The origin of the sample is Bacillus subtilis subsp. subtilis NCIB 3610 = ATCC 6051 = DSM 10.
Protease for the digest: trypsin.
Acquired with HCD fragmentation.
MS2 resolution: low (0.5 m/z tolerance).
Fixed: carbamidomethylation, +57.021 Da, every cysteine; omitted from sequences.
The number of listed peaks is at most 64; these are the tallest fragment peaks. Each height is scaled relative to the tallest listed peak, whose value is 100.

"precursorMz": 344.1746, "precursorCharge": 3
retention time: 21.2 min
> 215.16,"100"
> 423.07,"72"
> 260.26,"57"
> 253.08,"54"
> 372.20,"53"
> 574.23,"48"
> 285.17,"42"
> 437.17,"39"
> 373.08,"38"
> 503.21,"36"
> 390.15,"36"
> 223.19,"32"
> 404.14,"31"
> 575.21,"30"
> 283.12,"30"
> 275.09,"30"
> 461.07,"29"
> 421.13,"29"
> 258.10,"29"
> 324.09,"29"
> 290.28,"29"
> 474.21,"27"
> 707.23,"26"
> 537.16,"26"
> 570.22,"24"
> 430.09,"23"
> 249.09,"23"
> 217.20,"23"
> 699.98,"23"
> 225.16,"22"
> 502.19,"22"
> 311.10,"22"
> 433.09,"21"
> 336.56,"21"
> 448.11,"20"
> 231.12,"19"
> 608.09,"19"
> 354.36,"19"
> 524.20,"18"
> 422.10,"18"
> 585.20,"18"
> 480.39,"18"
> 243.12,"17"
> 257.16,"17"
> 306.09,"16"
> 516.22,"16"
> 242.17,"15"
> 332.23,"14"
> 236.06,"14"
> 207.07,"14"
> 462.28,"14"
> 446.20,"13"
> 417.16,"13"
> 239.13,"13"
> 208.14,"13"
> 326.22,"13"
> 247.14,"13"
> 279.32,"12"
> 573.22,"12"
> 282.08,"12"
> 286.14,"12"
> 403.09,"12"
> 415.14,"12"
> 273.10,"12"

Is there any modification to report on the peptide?
No reportable modification.

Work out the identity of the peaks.
260.26 (y(2) +LK); 423.07 (y(3) +Y); 570.22 (y(4) +F); 707.23 (y(5) +H); 354.36 (y(5) 2+); 480.39 (y(7) 2+ +DH); 324.09 (b(3) +ADH); 461.07 (b(4) +H); 231.12 (b(4) 2+); 608.09 (b(5) +F)

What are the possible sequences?
- ADHHFYLK | 0.90

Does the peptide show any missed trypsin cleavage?
Zero missed sites.

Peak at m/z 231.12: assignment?
The ion observed at m/z 231.12 is b(4) 2+. It represents the first 4 residues (ADHH), charge 2+.

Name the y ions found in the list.
y2, y3, y4, y5 and y7.